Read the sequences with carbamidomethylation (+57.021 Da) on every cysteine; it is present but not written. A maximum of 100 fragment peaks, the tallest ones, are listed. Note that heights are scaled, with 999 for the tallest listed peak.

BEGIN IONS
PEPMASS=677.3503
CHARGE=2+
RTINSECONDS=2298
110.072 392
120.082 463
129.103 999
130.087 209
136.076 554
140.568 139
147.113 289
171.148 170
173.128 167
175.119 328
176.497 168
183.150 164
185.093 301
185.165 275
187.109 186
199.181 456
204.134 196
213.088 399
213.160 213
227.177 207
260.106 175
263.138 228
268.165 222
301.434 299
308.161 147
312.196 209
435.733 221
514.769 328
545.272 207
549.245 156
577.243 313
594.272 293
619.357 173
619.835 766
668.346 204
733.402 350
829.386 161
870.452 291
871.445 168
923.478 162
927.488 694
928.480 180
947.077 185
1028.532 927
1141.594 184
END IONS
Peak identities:
y1 175.119
y5 619.357
y6 733.402
y7 870.452
y7^2 435.733
y8 927.488
y9 1028.532
y9^2 514.769
y11^2 619.835
b2 213.088
b3-H2O 308.161
a2 185.093
p-H2O^2 668.346
immonium H 110.072
immonium F 120.082
Likeliest peptide: DPITGHNSPLFR
Match confidence: confident
Modifications: none; Molecular formula: C60H92N18O18; Calculated mass: 1352.6837 Da; Mass error: +1.7 ppm; Explained intensity: 44%; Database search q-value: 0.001; From protein: chitinase (chia.1, Q7ZVF1); Location: 220-231; Measured neutral mass: 1352.686 Da; Termini: one end was not made by the enzyme; Residues whose order the peaks leave open: S8-F11

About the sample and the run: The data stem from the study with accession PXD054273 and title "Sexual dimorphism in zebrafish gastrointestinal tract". Taxon: Danio rerio. Recorded for this sample: material: gastrointestinal tract. Enzyme used for proteolysis: trypsin. Run on Q Exactive HF, fragmented with HCD.